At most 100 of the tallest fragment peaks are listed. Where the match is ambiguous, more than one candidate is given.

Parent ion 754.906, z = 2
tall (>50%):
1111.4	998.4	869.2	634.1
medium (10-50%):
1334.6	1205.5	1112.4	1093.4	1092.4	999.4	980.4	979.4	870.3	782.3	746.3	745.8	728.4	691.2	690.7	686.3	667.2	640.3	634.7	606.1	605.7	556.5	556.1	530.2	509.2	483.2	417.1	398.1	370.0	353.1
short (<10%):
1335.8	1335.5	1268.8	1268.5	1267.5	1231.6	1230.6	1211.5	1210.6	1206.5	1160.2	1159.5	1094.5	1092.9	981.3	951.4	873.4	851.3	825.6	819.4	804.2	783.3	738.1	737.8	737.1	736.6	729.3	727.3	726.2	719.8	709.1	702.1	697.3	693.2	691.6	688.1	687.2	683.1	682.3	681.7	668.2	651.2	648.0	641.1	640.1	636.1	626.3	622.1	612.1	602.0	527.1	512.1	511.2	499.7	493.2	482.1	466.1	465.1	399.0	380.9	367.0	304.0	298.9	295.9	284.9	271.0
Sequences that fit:
* GALGVLESDHLLER: 99%
Mods: none
Molecular formula: C65H109N19O22
Monoisotopic mass: 1507.7995 Da
Matched intensity: 67%
Marked peaks:
271.0  a4
298.9  b4
304.0  y2
370.0  a5
398.1  b5
417.1  y3
483.2  a6
493.2  b6-H2O
499.7  y8 2+
511.2  b6
530.2  y4
556.1  y9 2+
605.7  y10 2+
634.1  y11 2+
640.3  b7
641.1  b7 isotope
667.2  y5
668.2  y5 isotope
690.7  y12 2+
726.2  y13 2+
727.3  b8
745.8  precursor-H2O 2+
782.3  y6
783.3  y6 isotope
851.3  y7-H2O
869.2  y7
870.3  y7 isotope
979.4  b10
998.4  y8
999.4  y8 isotope
1092.4  b11
1111.4  y9
1112.4  y9 isotope
1205.5  b12
1206.5  b12 isotope
1210.6  y10
1267.5  y11
1268.5  y11 isotope
1334.6  b13
1335.5  b13 isotope

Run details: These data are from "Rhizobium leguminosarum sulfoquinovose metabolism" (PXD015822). organism=Rhizobium cf. leguminosarum. The protein sample was treated with trypsin for digestion. Instrument: LTQ Orbitrap Elite, CID. Fragments were measured at unit resolution, so match them within 0.5 m/z.